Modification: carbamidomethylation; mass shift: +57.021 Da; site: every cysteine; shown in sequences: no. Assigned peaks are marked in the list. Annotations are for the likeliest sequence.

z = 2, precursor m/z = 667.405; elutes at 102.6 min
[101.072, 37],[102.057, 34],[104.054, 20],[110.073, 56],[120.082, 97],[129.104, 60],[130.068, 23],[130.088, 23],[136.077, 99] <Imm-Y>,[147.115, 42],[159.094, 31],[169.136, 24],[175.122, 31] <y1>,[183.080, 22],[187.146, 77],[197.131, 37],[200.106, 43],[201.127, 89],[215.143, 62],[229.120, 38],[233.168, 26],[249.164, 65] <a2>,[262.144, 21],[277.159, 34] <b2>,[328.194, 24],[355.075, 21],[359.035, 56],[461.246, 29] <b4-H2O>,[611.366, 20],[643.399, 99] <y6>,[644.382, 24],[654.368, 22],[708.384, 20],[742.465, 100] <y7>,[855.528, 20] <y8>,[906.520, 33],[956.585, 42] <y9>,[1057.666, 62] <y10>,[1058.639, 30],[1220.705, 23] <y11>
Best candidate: IYTTLVGLLNAR
Reliability: 99%
Runners-up: none found
Elemental formula: C61H104N16O17 | Theoretical neutral mass: 1332.7765 Da | Intensity explained: 35% | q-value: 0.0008 | Protein match: Nuclear cap-binding protein subunit 1 (NCBP1, Q09161) | Peptide ends: one end was not made by the enzyme | Residues the ladder does not order: G7-A11

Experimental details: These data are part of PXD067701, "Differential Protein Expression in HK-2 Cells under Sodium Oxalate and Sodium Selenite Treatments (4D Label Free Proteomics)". The sample is from Homo sapiens. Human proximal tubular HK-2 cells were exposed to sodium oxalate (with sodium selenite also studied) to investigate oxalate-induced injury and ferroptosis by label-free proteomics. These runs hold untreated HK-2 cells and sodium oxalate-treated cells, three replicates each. The peptides come from proteins digested with trypsin. MS instrument: Q Exactive | fragmentation: HCD.